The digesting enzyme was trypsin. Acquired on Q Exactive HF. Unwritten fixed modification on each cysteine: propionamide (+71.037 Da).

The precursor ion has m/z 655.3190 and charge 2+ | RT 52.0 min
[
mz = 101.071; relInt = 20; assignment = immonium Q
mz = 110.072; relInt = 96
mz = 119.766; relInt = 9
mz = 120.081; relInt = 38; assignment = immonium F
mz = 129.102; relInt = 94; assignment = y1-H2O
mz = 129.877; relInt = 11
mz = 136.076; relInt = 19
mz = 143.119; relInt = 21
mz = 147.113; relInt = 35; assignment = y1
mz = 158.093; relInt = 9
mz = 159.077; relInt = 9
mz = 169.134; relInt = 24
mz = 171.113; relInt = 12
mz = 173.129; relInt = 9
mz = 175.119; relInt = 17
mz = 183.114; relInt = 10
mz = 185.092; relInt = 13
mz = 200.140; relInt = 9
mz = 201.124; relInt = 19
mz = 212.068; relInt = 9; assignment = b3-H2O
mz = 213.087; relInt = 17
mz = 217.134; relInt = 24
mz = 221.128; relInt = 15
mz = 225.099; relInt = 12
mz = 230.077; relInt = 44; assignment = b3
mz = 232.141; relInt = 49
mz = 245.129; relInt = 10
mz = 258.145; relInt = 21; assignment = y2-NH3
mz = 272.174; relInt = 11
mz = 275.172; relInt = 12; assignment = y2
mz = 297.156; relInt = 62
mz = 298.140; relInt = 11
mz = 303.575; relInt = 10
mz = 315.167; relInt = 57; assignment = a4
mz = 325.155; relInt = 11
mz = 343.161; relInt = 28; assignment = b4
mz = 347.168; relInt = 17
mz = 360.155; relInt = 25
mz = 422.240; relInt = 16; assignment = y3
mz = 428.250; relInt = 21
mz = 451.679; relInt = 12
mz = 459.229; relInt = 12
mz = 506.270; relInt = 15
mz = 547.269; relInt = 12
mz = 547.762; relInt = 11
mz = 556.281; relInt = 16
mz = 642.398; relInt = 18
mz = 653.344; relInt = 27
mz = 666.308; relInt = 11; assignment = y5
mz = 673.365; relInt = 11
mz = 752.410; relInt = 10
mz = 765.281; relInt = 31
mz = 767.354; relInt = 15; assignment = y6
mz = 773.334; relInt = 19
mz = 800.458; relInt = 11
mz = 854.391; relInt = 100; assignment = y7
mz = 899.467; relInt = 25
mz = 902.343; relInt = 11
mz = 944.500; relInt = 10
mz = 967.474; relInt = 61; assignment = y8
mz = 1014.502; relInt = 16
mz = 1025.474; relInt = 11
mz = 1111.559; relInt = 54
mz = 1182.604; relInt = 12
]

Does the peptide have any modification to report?
None to report.

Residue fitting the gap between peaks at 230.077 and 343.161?
Gap 113.084: leucine or isoleucine (L/I), residue mass 113.084.

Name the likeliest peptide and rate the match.
GDGLLSTDEFQK 0.99
Likely also present: KAPDFVFYAPR [z=2] - y1 175.119, b2 200.140, y2 272.174, y4 506.270, y5 653.344, y6 752.410, y8 1014.502, y9 1111.559